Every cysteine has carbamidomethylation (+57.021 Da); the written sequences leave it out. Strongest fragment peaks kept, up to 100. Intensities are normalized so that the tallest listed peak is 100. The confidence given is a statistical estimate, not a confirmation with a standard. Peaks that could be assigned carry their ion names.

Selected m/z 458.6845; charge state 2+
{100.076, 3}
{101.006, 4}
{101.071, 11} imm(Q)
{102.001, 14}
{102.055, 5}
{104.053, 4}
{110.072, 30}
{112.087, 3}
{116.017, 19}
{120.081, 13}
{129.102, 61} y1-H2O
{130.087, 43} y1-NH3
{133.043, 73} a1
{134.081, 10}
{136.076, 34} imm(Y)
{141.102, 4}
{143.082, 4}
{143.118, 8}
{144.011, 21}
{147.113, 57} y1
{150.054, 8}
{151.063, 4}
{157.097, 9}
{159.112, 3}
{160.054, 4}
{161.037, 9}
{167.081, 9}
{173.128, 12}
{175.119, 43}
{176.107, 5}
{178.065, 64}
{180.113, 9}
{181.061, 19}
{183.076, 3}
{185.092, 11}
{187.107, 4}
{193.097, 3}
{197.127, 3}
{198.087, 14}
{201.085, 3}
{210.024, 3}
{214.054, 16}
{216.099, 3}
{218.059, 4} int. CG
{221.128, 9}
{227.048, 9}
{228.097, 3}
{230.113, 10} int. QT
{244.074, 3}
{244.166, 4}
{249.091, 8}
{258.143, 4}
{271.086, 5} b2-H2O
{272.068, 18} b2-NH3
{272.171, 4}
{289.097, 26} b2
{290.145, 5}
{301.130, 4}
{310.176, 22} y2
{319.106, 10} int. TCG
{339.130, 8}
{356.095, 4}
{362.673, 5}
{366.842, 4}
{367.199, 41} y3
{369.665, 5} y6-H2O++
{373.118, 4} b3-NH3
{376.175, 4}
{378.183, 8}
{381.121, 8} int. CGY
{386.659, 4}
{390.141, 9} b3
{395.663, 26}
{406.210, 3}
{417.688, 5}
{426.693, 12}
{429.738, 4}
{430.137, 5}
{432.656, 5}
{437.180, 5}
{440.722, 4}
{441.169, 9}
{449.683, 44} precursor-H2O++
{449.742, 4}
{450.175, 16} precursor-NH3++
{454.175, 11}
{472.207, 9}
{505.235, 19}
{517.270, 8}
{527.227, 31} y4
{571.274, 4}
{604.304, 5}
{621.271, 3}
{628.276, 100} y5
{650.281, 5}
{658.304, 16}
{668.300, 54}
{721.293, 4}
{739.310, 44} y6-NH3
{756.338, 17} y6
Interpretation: CQTCGYK, 99%
PTMs: only the fixed ones; Formula: C36H57N11O13S2; Mass error: -3.7 ppm; Cleavages seen: 6 of 6

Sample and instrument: Sample species: Homo sapiens. Experimental condition: material: colorectal tissue, microdissected cells (FFPE); clinical group: adenoma. Digestion protease: trypsin. Fragmentation used: HCD.